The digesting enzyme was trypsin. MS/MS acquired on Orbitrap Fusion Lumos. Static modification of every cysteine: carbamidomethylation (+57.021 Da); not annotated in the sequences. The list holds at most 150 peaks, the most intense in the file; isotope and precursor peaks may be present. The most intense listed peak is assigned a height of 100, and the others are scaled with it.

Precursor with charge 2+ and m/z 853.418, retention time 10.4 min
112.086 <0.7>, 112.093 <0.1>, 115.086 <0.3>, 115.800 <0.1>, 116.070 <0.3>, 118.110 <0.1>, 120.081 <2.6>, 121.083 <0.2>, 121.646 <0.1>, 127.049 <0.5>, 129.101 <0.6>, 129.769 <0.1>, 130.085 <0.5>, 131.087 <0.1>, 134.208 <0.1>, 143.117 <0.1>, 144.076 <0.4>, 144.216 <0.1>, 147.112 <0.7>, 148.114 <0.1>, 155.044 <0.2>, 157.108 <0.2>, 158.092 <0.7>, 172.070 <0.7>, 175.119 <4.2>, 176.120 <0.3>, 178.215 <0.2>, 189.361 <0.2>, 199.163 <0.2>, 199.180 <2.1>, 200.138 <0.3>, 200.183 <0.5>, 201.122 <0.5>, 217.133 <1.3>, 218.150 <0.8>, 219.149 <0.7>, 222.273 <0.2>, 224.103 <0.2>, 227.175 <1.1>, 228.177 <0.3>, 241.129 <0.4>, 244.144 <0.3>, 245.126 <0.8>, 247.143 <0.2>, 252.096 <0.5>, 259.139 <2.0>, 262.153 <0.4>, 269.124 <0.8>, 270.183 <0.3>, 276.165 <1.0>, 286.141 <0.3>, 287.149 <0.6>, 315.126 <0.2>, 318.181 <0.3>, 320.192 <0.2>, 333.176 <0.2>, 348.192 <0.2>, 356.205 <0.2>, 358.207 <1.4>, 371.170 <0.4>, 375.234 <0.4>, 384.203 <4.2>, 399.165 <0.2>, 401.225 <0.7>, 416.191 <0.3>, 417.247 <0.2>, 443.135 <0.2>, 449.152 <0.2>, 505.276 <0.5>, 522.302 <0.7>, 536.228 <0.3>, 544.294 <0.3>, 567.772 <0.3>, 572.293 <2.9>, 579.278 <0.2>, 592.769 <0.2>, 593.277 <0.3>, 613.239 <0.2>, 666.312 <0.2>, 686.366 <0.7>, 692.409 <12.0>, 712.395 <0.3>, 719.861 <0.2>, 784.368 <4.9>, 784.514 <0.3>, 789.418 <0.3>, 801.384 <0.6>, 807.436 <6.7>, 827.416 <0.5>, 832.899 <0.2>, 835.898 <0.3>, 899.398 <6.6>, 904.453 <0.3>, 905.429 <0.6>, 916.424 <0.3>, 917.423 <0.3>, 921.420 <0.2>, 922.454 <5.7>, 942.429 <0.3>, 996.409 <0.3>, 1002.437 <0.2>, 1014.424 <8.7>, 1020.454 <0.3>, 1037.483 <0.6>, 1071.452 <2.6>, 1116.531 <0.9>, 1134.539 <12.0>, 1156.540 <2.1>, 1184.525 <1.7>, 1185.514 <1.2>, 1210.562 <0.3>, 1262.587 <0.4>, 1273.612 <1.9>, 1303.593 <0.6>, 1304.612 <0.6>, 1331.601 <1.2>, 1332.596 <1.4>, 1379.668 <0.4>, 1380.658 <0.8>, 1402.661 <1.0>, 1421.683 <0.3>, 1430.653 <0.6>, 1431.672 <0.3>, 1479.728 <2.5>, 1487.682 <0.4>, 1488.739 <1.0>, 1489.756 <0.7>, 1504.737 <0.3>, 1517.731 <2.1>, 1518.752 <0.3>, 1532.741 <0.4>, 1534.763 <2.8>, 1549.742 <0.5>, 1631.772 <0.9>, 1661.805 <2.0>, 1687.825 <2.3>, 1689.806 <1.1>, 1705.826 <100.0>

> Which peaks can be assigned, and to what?
immonium R-NH3 (112.086) | immonium F (120.081) | immonium F isotope (121.083) | a2+ (144.076) | b2-NH3+ (155.044) | y1-H2O+ (157.108) | y1-NH3+ (158.092) | b2+ (172.070) | y1+ (175.119) | y1+ isotope (176.120) | int(VT) (201.122) | int(PF-CO) (217.133) | int(FV-CO) (219.149) | a3+ (241.129) | int(PF) (245.126) | int(FV) (247.143) | b3-NH3+ (252.096) | y2-NH3+ (259.139) | b3+ (269.124) | y2+ (276.165) | int(DGI) (286.141) | int(GIF) (318.181) | int(FVT) (348.192) | y3-NH3+ (358.207) | y3+ (375.234) | b4-NH3+ (399.165) | b4+ (416.191) | int(GIFV) (417.247) | y4-NH3+ (505.276) | y4+ (522.302) | b10++ (536.228) | a5+ (544.294) | y10++ (567.772) | b5+ (572.293) | b11++ (592.769) | y6+ (692.409) | b7+ (784.368) | y7-H2O+ (789.418) | y7+ (807.436) | b8+ (899.398) | y8-H2O+ (904.453) | y8-NH3+ (905.429) | y8+ (922.454) | b9-H2O+ (996.409) | b9+ (1014.424) | y9-NH3+ (1020.454) | y9+ (1037.483) | b10+ (1071.452) | y10-H2O+ (1116.531) | y10+ (1134.539) | a11+ (1156.540) | b11+ (1184.525) | y11-NH3+ (1273.612) | b12+ (1331.601) | b12+ isotope (1332.596) | b13+ (1430.653) | y13-NH3+ (1517.731) | y13+ (1534.763) | y14-NH3+ (1631.772) | precursor+ (1705.826)

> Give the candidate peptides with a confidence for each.
GNPFRPDDDGIFVTR - 0.99

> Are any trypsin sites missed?
No site was missed.